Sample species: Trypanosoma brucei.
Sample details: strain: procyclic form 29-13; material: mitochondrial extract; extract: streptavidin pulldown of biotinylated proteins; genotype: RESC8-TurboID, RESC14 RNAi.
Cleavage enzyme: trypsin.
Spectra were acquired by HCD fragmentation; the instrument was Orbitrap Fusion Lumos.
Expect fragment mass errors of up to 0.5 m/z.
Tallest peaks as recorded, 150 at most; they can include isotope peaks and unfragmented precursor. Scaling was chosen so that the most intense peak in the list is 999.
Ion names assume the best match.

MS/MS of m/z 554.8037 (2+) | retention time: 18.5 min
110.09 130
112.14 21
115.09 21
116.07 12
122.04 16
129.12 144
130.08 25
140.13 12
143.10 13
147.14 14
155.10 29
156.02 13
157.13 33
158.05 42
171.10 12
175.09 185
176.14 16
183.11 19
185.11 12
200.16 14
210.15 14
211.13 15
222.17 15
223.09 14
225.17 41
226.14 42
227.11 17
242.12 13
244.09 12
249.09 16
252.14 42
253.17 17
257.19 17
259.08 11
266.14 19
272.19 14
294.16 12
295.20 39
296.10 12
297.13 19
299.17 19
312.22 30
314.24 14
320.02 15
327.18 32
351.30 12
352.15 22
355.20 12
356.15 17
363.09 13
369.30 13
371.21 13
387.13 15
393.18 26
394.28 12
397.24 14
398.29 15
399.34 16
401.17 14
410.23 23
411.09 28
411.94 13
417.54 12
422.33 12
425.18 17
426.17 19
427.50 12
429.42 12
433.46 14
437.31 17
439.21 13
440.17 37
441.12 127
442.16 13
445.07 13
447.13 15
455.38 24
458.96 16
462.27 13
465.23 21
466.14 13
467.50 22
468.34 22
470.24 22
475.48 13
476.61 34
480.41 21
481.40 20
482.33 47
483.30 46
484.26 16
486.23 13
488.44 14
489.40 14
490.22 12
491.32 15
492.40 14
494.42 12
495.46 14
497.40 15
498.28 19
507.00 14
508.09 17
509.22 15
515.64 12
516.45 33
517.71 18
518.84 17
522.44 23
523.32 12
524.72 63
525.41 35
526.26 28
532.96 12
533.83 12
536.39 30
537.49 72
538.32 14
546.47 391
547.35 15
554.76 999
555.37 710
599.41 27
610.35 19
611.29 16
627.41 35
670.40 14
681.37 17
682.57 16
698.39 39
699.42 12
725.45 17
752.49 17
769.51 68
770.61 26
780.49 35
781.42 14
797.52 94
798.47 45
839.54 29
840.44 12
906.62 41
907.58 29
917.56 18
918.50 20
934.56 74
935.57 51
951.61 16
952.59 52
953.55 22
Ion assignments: y1+ 175.09; y2+ 312.22; y4+ 482.33; y6+ 725.45; y8+ 952.59; b4+ 498.28; b5+ 627.41; b6+ 698.39; b7+ 797.52; b8+ 934.56; y1-H2O+ 157.13; y1-NH3+ 158.05; y2-NH3+ 295.20; b2-H2O+ 252.14; b5-NH3+ 610.35; b6-NH3+ 681.37; b7-NH3+ 780.49; a1+ 129.12; a7+ 769.51; imm(H) 110.09; b6+ 13C 699.42; b7-NH3+ 13C 781.42; b7+ 13C 798.47; y8+ 13C 953.55
Candidate peptides:
* RLNNEAVHR (confidence 99%)
Modifications: none | Elemental formula: C45H77N19O14 | Calculated monoisotopic mass: 1107.5897 Da | Precursor mass error: +2.8 ppm | Measured neutral mass: 1107.593 Da | Residues whose order the peaks leave open: L2-N3